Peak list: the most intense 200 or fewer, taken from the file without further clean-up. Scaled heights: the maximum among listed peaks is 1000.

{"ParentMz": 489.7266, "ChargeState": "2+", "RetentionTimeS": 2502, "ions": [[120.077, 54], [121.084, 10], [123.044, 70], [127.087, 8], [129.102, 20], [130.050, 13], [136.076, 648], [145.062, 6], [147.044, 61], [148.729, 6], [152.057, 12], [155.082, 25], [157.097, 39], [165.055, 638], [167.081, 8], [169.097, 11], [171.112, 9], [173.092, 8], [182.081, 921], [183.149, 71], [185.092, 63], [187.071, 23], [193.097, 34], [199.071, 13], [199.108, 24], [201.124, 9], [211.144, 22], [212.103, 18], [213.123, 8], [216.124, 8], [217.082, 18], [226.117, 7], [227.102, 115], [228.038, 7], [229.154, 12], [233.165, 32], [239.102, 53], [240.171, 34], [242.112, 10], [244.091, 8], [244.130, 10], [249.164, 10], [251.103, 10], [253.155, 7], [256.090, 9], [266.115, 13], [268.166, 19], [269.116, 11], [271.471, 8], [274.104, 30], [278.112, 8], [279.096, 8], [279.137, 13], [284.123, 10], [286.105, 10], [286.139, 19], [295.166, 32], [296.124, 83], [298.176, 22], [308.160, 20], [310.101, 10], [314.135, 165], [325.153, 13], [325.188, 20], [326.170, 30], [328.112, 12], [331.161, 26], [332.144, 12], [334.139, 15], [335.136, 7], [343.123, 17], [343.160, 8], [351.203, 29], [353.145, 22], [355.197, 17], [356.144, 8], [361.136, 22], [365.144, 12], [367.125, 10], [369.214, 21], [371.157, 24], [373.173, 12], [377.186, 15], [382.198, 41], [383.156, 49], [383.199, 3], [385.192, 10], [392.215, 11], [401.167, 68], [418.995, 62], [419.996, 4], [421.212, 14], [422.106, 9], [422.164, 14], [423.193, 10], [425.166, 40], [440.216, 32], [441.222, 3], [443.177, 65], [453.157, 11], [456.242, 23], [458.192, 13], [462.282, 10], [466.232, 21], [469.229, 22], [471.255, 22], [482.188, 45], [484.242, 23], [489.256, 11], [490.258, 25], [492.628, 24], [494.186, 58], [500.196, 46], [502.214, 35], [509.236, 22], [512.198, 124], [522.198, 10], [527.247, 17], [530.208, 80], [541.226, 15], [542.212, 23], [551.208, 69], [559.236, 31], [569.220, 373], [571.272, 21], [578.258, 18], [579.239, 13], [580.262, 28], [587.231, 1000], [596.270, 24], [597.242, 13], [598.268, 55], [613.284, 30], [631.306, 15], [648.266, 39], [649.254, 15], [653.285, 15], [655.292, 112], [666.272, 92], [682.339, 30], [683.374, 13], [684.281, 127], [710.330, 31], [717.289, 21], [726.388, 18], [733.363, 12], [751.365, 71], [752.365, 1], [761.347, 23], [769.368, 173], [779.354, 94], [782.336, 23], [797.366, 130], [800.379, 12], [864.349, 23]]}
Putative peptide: SPESEGPIY
Estimated probability: 95%
Other candidates: none
Modified residues: none; Theoretical neutral mass: 977.4342 Da; Precursor error: +4.5 ppm; Matched intensity: 62%; Backbone bonds with an ion: 7 of 8; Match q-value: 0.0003; From protein: Vacuolar protein sorting-associated protein 35 (VPS35, Q96QK1); Protein positions: 783-791; Organism: Homo sapiens; Residues whose order the peaks leave open: S1-P2
Assigned peaks: {"127.087": "internal-GP-CO", "136.076": "immonium Y", "155.082": "internal-GP", "157.097": "a2", "167.081": "b2-H2O", "182.081": "y1", "183.149": "internal-PI-CO", "185.092": "b2", "187.071": "internal-EG", "199.071": "internal-ES-H2O", "199.108": "internal-PE-CO", "211.144": "internal-PI", "217.082": "internal-ES", "227.102": "internal-PE", "266.115": "internal-EGP-H2O", "268.166": "internal-GPI", "274.104": "internal-SEG", "284.123": "internal-EGP", "286.139": "a3", "295.166": "y2", "296.124": "b3-H2O", "314.135": "b3", "371.157": "internal-SEGP", "373.173": "a4", "383.156": "b4-H2O", "392.215": "y3", "401.167": "b4", "443.177": "internal-PESE", "500.196": "internal-PESEG", "502.214": "a5", "512.198": "b5-H2O", "530.208": "b5", "559.236": "a6", "569.220": "b6-H2O", "587.231": "b6", "666.272": "b7-H2O", "684.281": "b7", "769.368": "a8", "779.354": "b8-H2O", "797.366": "b8"}

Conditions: The sample under study is from Homo sapiens. Sample details: strain: C1R.B*35:01; material: B-lymphoblastoid cells; genotype: transfected with HLA-B*35:01; treatment: uninfected; extract: HLA class I peptides immunopurified with W6/32 antibody; fraction: pool 1. Enzyme field: none; sample not digested. MS used: Q Exactive.